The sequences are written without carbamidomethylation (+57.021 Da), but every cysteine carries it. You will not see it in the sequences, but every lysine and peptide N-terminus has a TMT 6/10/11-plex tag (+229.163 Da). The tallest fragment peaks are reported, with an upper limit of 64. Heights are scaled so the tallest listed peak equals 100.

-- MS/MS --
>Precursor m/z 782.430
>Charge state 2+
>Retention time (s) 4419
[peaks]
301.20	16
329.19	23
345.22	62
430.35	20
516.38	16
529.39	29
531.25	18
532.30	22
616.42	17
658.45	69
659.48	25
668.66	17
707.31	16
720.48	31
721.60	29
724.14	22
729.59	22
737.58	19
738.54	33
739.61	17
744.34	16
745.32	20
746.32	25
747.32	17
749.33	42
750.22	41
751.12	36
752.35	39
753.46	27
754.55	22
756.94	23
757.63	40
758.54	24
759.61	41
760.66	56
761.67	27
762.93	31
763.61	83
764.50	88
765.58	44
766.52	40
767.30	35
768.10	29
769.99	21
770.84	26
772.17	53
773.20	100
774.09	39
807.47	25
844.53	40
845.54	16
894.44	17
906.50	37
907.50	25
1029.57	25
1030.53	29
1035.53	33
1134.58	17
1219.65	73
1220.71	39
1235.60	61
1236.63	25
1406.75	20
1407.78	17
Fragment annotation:
| m/z | ion |
|---|---|
| 301.20 | a(1) |
| 329.19 | b(1) |
| 345.22 | y(3) |
| 430.35 | b(2) |
| 529.39 | b(3) |
| 658.45 | b(4) |
| 659.48 | b(4) 13C |
| 720.48 | y(6) |
| 729.59 | a(5) |
| 757.63 | b(5) |
| 758.54 | b(5) 13C |
| 773.20 | prec-H2O^2+ |
| 807.47 | y(7) |
| 844.53 | b(6) |
| 845.54 | b(6) 13C |
| 906.50 | y(8) |
| 907.50 | y(8) 13C |
| 1035.53 | y(9) |
| 1134.58 | y(10) |
| 1219.65 | b(9) |
| 1220.71 | b(9) 13C |
| 1235.60 | y(11) |
| 1236.63 | y(11) 13C |
Suggested sequence: VTVEVSPYDLGR (confidence 0.99)
Formula: C67[13C]4H115N16[15N]O22
Calculated mass: 1562.8507 Da
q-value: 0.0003
Protein: Translation initiation factor IF-1 (SEB0016, Q935Y0)
Measured neutral mass: 1562.845 Da
Stretches of unproven order: P7-D9, L10-R12

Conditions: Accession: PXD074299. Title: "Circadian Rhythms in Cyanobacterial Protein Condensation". The sample analysed here came from Synechococcus elongatus PCC 7942 = FACHB-805. Experimental condition: strain: PCC 7942; time: dawn; extract: insoluble pellet fraction. Digested with trypsin. Acquisition: CID on Orbitrap Fusion Lumos. Low-resolution MS/MS; allow 0.5 m/z on fragment masses.